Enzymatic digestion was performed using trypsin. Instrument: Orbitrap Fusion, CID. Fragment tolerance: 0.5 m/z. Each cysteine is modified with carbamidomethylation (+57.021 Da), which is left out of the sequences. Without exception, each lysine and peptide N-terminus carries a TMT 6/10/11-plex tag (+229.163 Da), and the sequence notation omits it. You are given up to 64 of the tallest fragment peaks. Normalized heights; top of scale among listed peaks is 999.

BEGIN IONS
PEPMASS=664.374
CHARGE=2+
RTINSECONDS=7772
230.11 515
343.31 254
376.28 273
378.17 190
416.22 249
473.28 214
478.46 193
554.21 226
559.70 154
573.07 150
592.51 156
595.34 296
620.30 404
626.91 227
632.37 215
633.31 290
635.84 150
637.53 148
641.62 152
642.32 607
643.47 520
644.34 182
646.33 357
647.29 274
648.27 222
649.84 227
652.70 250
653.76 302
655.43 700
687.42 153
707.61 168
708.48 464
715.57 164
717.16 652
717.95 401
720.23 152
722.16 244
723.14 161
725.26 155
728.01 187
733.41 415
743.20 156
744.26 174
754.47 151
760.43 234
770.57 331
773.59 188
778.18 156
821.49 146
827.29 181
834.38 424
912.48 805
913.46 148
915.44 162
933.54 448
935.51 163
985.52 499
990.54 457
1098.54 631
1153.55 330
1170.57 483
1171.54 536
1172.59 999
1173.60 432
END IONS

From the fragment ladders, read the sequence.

The precursor's neutral mass is 1326.733 Da, given m/z 664.374 and charge 2+.

y series, read from the C-terminus, beginning at water plus a proton (19.018):
y? 595.34: +576.32 = a gap, not read here
y? 708.48: +113.14 = L/I
y? 912.48: +204.00 = possibly F + G, or G + M(+15.99) (order not shown)
Mass difference, last y ion to MH+: 415.26 = W with the terminal +229.16

b ladder as read from the N-terminus, with a proton (1.007) as the base:
b1 416.22: +415.21 = W with the terminal +229.16
b2 473.28: +57.06 = G
b3 620.30: +147.02 = F
b4 733.41: +113.11 = L/I
b5 834.38: +100.97 = T
b6 933.54: +99.16 = V
b7 990.54: +57.00 = G
b8 1153.55: +163.01 = Y
From the last b ion to the whole peptide (MH+ - H2O): 156.18 = R

The assignment is WGFITVGYR, and calculation gives its mass as 1326.729 Da. The mass differences alone cannot distinguish L from I.

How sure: very high
Identified fragments: y3-17 378.17, b1 416.22, b2 473.28, y5 595.34, b3 620.30, precursor-18^2 655.43, y6 708.48, b4 733.41, b5 834.38, y8 912.48, y8 iso1 913.46, b6-18 915.44, b6 933.54, b7 990.54, b8 1153.55